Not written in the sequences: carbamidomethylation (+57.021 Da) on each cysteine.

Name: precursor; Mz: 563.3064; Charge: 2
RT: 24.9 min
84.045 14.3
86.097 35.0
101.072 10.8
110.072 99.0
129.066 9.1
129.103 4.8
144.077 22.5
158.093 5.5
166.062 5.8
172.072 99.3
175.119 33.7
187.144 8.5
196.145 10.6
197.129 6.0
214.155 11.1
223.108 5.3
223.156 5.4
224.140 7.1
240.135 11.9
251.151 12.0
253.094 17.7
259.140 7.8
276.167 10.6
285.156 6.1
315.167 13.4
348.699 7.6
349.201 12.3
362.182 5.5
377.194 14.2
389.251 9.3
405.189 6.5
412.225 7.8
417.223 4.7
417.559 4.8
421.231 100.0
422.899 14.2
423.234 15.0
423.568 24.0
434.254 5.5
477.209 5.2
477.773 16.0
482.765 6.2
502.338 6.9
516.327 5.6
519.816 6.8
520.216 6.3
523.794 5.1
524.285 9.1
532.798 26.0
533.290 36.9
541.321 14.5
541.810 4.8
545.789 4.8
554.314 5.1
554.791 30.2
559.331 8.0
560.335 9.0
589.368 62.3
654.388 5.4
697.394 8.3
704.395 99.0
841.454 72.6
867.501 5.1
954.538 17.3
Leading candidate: [Carbamyl]-QIHDSLITR 90%
Molecular formula: C47H80N16O16
Calculated monoisotopic mass: 1124.5938 Da
Mass error: +3.9 ppm
Intensity explained: 69%
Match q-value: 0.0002
Protein: Putative Universal stress protein UspA (Modular protein) (NITINOP_1332, A0A0S4KPF7)
Residues: 70-78
Measured neutral mass: 1124.598 Da
Ions assigned: 175.119 (y1 +R) | 276.167 (y2 +T) | 389.251 (y3 +I) | 502.338 (y4 +L) | 589.368 (y5 +S) | 704.395 (y6 +D) | 841.454 (y7 +H) | 421.231 (y7(2+)) | 954.538 (y8 +I) | 477.773 (y8(2+)) | 172.072 (b1 +[Carbamyl]-Q) | 285.156 (b2 +I) | 158.093 (y1-NH3) | 259.140 (y2-NH3) | 412.225 (y7-H2O(2+)) | 405.189 (b3-NH3) | 520.216 (b4-NH3) | 144.077 (a1) | 554.791 (precursor-NH3(2+)) | 223.156 (internal-IH-CO) | 251.151 (internal-IH) | 253.094 (internal-HD) | 84.045 (immonium Q-NH3) | 86.097 (immonium L/I) | 101.072 (immonium Q) | 110.072 (immonium H)

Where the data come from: Biological source: Candidatus Nitrospira inopinata. The digesting enzyme was trypsin. Peptides were fragmented with HCD and the spectra were recorded on Q Exactive HF.